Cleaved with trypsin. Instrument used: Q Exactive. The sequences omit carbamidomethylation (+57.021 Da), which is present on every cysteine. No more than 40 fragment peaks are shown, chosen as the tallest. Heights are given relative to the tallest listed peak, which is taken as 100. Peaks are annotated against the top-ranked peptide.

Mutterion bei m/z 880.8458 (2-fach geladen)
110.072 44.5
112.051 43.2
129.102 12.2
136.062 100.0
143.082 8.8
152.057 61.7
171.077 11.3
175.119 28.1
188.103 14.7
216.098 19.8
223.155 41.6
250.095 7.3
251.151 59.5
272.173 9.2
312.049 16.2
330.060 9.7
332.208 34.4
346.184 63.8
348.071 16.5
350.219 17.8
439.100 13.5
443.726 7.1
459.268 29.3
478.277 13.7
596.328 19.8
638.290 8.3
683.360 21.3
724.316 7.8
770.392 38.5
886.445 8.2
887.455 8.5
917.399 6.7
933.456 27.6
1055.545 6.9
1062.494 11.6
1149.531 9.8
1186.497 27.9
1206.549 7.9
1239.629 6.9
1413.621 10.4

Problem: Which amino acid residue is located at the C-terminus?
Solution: Arginine, symbol R.

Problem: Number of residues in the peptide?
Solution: It contains 16 residues.

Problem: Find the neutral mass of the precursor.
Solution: 1759.677 Da, where the mass equals 2 times (m/z − 1.00728).

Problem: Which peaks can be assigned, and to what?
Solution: 346.184 = y3, 110.072 = imm(H), 770.392 = y7, 459.268 = y4, 175.119 = y1, 933.456 = y8, 683.360 = y6, 216.098 = b2, 596.328 = y5, 188.103 = a2, 1062.494 = y9, 1149.531 = y10, 638.290 = y12-H3PO4++, 1206.549 = y11, 724.316 = y14-H3PO4++

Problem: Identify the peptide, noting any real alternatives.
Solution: NTGDS[Phospho]GSEYSSHIGNR
Conf.: 0.99

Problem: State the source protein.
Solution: Polarized growth protein Boi2 (NCU06648, Q7S7I3), residues 182 to 197.

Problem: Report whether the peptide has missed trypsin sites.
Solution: Missed cleavages: none.

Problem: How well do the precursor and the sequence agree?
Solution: From the calculated m/z, 880.8472, an error of -1.6 ppm follows.